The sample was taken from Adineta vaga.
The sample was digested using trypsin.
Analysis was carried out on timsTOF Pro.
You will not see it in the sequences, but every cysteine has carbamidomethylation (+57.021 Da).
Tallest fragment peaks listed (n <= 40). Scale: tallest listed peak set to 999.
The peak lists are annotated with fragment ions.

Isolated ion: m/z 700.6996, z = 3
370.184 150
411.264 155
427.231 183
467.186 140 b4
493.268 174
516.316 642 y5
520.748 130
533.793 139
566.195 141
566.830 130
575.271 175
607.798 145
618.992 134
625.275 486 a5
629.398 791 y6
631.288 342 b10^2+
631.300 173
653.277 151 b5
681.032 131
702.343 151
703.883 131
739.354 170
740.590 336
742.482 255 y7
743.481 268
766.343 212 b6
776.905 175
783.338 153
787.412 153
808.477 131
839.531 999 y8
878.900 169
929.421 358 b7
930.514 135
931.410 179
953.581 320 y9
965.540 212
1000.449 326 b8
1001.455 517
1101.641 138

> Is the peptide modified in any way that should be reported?
None.

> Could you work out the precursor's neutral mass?
The neutral mass is 2099.077 Da, from (m/z − 1.00728) × 3.

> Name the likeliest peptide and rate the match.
{"DVHDWLYAFNPLLAGQIK": "99%"}

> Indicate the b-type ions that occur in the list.
b4, b5, b6, b7, b8 and b10.

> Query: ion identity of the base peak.
At m/z 839.531 the ion is y8, which denotes the last 8 residues (PLLAGQIK), charge 1+.

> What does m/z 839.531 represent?
m/z: 839.531 | Ion: y8 | Description: the last 8 residues (PLLAGQIK), charge 1+